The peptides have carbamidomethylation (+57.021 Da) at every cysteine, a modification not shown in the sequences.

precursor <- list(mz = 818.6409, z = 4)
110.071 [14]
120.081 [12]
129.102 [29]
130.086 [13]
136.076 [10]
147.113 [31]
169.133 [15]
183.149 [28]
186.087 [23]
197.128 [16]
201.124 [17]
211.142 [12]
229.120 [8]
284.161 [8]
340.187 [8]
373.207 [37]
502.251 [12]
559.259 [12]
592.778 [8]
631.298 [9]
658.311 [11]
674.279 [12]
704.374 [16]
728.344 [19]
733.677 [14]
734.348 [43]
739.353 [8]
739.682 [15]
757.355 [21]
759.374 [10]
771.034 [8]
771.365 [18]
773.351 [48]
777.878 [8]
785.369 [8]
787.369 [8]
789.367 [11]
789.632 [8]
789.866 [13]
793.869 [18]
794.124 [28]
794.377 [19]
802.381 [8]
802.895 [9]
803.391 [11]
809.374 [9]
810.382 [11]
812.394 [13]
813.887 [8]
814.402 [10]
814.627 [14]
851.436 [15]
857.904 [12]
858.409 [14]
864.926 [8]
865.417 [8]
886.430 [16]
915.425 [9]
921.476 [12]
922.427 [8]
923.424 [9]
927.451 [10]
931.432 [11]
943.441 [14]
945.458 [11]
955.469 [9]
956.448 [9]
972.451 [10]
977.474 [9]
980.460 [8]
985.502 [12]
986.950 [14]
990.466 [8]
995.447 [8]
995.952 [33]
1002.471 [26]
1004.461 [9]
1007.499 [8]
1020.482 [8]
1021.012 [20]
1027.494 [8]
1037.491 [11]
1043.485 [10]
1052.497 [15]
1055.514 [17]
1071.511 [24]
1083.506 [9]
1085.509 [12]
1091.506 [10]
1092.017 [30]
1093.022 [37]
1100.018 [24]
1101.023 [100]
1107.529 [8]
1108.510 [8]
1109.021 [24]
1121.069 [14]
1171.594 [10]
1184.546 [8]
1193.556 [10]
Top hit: VPM[Oxidation]NTVDLGQPIEEW[Dioxidation]RDLQGGEKEEPEK, probability 80%
Neutral mass: 3270.534 Da
Assigned peaks:
1101.023 → y18^2
773.351 → b7
734.348 → y18^3
373.207 → y3
995.952 → y16^2
147.113 → y1
1092.017 → y18-18^2
129.102 → y1-18
183.149 → int(PI-28)
794.124 → y27^4 isotope
1002.471 → y9
1071.511 → b10
186.087 → int(GQ)
794.377 → y27^4 2nd isotope
793.869 → y27^4
201.124 → int(TV)
197.128 → b2
886.430 → b8
169.133 → a2
1052.497 → y17^2
858.409 → y14-17^2
943.441 → b9
986.950 → y16-18^2
130.086 → y1-17
502.251 → y4
857.904 → y14-18^2
559.259 → b5
211.142 → int(PI)
674.279 → int(PM[Oxidation]NTVD)
945.458 → y8
931.432 → y15^2
658.311 → b6
927.451 → y8-18
1043.485 → y17-18^2
759.374 → y6
1193.556 → y20^2
631.298 → y5
1184.546 → y20-18^2
229.120 → int(DL)
340.187 → int(PIE)
922.427 → y15-18^2

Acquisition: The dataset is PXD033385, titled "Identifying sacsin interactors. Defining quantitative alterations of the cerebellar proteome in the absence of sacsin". The study's record names Homo sapiens and Mus musculus. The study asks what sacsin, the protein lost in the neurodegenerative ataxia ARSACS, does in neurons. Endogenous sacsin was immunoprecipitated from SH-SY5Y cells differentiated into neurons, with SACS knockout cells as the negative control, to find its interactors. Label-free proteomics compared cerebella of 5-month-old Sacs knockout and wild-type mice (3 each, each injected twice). Proteins were cut into peptides with trypsin. Which fragmentation method? HCD.